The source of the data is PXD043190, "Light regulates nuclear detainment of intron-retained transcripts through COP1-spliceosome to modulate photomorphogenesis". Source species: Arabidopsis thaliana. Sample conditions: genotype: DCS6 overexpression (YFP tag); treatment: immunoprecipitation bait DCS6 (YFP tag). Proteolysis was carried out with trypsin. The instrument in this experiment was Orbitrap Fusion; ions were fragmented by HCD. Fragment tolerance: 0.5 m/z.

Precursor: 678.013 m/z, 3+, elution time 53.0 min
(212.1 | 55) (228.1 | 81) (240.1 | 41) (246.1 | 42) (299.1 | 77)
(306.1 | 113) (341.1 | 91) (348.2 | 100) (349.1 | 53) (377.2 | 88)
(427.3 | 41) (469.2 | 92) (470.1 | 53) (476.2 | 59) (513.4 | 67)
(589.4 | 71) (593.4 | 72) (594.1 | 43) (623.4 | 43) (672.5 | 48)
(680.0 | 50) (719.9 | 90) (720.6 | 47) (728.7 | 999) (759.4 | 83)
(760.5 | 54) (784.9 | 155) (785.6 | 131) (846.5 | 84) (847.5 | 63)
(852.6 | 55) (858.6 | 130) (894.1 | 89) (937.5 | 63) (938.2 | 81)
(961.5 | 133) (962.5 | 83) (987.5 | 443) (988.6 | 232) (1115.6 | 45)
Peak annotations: 228.1 -> b3-H2O+; 246.1 -> b3+; 299.1 -> b4-H2O+; 680.0 -> y11++; 728.7 -> y12++; 759.4 -> y6-NH3+; 784.9 -> y13++; 858.6 -> y14++; 894.1 -> y15++; 937.5 -> y16++; 987.5 -> y8+; 988.6 -> y8+ iso1; 1115.6 -> y9+
Proposed peptide: SASAFLPNEKPNSSQLWR
Posterior probability: 99%
Elemental formula: C90H138N26O28 | Matched intensity: 56% | Bond coverage: 8 of 17 | Order not shown by the fragments: S1-A2, N8-E9, P11-R18